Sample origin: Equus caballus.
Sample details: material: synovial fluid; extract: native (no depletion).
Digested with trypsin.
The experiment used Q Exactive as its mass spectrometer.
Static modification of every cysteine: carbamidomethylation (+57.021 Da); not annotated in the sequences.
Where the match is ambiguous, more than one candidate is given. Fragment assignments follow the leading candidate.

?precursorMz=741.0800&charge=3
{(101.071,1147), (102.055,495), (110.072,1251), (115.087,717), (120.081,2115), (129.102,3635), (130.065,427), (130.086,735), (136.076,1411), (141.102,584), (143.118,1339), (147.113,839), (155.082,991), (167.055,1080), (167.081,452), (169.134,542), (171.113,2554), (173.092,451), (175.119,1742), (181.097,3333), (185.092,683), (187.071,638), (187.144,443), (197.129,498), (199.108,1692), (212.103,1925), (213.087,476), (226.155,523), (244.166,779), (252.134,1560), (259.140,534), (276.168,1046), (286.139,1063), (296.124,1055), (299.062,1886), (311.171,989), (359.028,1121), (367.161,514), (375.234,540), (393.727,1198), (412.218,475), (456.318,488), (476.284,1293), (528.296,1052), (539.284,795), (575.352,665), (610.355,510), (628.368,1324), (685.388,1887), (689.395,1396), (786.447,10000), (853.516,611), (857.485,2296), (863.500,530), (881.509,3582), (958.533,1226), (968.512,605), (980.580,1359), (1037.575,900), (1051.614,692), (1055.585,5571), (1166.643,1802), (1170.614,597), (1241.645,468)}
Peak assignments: 175.12 is y1 +R | 276.17 is y2 +T | 375.23 is y3 +V | 476.28 is y4 +T | 575.35 is y5 +V | 689.40 is y6 +N | 786.45 is y7 +P | 393.73 is y7(2+) | 857.49 is y8 +A | 958.53 is y9 +T | 1055.59 is y10 +P | 528.30 is y10(2+) | 1170.61 is y11 +D | 1241.65 is y12 +A | 456.32 is b4 | 628.37 is b6 +GD | 685.39 is b7 +G | 881.51 is b9 +PV | 980.58 is b10 +V | 1051.61 is b11 +A | 1166.64 is b12 +D | 259.14 is y2-NH3 | 1037.58 is y10-H2O | 610.36 is b6-H2O | 863.50 is b9-H2O | 853.52 is a9 | 143.12 is internal-LG-CO | 155.08 is internal-GP | 169.13 is internal-PV-CO | 171.11 is internal-LG | 173.09 is internal-TA | 181.10 is internal-PT-H2O | 185.09 is internal-DP-CO | 187.07 is internal-AD | 197.13 is internal-PV | 199.11 is internal-PT | 212.10 is internal-PN | 213.09 is internal-DP | 286.14 is internal-LGD | 311.17 is internal-PNV | 412.22 is internal-PNVT
Candidate: KTLLGDGPVVADPTAPNVTVTR (99%)
Mods: none
Elemental formula: C97H165N27O32
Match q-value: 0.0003
Source protein: Rho GDP dissociation inhibitor beta (ARHGDIB, A0A9L0TM36)
Location: 60-81
Neutral mass: 2220.218 Da